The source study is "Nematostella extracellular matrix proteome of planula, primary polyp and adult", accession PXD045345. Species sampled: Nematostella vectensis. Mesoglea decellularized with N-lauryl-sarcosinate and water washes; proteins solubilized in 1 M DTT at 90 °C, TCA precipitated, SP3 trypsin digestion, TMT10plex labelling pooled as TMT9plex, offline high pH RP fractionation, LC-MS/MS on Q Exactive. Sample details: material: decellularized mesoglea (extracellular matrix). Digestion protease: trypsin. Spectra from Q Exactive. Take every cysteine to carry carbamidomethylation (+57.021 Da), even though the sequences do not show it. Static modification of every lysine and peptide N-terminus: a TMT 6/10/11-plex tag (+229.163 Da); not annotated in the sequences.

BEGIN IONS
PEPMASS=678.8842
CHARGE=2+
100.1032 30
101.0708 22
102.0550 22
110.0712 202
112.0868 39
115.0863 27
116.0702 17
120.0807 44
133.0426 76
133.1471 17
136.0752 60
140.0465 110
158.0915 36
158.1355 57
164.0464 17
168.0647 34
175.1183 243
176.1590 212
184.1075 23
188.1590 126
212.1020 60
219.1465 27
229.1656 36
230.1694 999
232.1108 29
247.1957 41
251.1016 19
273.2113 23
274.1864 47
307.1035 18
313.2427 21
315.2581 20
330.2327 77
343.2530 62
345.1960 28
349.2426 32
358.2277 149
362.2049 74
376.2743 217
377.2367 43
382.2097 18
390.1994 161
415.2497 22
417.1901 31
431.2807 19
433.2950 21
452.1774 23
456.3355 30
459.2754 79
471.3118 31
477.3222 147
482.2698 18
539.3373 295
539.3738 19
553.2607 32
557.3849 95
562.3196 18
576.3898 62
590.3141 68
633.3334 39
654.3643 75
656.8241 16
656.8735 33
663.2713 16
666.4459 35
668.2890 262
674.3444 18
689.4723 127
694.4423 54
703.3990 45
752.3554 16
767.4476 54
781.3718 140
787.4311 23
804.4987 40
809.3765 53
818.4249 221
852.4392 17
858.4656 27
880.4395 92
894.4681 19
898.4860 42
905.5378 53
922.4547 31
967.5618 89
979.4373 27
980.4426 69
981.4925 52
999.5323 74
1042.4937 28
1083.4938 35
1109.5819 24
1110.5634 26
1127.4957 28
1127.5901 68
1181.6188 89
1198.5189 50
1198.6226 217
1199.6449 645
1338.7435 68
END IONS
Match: QTMLDYK
Confidence: secure
Other possibilities: none in contention
Mods: only the fixed ones | Monoisotopic mass: 1355.7525 Da | Bond coverage: 6 of 6 | Protein match: ADP-ribosylation factor-like protein 2-binding protein (NEMVEDRAFT_v1g56931, A7S6Z8) | Neutral mass: 1355.754 Da
Peak annotations: 376.2743: y_1, 539.3373: y_2, 654.3643: y_3, 767.4476: y_4, 898.4860: y_5, 999.5323: y_6, 358.2277: b_1, 459.2754: b_2, 590.3141: b_3, 703.3990: b_4, 818.4249: b_5, 981.4925: b_6, 330.2327: a_1, 431.2807: a_2, 562.3196: a_3, 101.0708: imm Q, 136.0752: imm Y, 230.1694: cleaved tag